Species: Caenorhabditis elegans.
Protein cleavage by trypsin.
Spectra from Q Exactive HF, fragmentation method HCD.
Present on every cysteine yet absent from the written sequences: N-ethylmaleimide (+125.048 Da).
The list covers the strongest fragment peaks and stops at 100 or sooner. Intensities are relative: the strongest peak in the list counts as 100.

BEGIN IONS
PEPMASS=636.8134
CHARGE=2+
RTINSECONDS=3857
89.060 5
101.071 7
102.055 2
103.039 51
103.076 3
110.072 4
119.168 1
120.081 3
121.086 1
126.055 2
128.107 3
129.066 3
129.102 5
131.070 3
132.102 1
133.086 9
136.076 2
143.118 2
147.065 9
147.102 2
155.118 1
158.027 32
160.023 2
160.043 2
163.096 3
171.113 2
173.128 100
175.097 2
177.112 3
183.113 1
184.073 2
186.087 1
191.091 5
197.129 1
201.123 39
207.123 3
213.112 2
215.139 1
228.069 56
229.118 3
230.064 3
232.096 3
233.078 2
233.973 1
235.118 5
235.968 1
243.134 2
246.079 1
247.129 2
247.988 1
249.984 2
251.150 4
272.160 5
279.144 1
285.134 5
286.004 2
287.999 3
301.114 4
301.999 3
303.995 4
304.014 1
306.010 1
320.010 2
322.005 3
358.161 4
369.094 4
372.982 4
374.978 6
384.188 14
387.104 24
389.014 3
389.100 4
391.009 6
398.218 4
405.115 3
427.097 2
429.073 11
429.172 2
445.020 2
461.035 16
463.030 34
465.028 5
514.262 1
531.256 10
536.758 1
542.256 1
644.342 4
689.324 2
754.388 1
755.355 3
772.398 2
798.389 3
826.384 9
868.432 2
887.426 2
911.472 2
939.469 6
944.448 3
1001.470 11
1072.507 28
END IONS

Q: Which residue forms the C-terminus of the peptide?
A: It is aspartate (D).

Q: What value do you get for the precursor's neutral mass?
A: 1271.612 Da, obtained as 2 × (m/z − 1.00728).

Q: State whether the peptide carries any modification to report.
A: No.

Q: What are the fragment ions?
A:
ion	m/z
y2	247.129
y3	384.188
y4	531.256
y5	644.342
y6	772.398
y7	887.426
y8	944.448
y9	1001.470
y10	1072.507
y10 2+	536.758
b2	201.123
b3	272.160
y2-H2O	229.118
y6-H2O	754.388
b2-H2O	183.113
a2	173.128
internal AGG	186.087
internal GDQ	301.114
internal IFH	398.218
Imm-Q	101.071
Imm-H	110.072
Imm-F	120.081

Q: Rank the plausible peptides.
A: TVAGGDQIFHLD - high, 99%